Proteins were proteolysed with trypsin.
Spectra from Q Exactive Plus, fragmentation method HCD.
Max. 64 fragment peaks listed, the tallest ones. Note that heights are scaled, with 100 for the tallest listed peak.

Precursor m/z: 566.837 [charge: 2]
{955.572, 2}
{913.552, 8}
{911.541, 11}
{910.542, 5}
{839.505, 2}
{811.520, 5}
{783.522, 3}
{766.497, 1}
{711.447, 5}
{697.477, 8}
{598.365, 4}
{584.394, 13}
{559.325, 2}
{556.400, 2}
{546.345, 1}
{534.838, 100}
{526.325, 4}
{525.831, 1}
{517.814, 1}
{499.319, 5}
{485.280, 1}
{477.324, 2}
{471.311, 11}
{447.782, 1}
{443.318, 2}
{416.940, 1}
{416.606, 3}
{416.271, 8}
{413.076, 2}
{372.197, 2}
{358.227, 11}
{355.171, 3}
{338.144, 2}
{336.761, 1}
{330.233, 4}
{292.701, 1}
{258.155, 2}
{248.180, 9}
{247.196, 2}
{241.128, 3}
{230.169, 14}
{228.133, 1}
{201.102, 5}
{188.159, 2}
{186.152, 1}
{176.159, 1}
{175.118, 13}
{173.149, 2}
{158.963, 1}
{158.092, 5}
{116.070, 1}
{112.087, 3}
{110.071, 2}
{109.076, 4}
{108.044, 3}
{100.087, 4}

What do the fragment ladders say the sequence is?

A neutral mass of 1131.659 Da follows from the precursor at m/z 566.837 with charge 2+.

Start at 1.007 (a proton) and follow the b series from the N-terminus:
b1 358.227: +357.220 = Q with the terminal +229.16
b2 471.311: +113.084 = L/I
b3 584.394: +113.083 = L/I
b4 697.477: +113.083 = L/I
b5 811.520: +114.043 = N
(MH+ - H2O) less the final b ion: 303.14 = a gap (could be M(+15.99) + R, in either order)

That gives (+229.16)-QLLLN{303.14}; these steps do not settle the rest. I and L are not distinguished.

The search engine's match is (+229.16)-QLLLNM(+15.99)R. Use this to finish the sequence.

303.14: M(+15.99)R, 303.137 by calculation
The whole peptide comes to 1131.664 Da, against 1131.659 measured.

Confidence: very high
Annotation:
- 112.09: immonium R-NH3
- 158.09: y1-NH3
- 175.12: y1
- 230.17: cleaved tag
- 258.16: y2-CH4SO
- 330.23: a1
- 358.23: b1
- 372.20: y3-CH4SO
- 443.32: a2
- 471.31: b2
- 485.28: y4-CH4SO
- 534.84: parent-CH4SO++
- 556.40: a3
- 584.39: b3
- 598.37: y5-CH4SO
- 697.48: b4
- 711.45: y6-CH4SO
- 783.52: a5
- 811.52: b5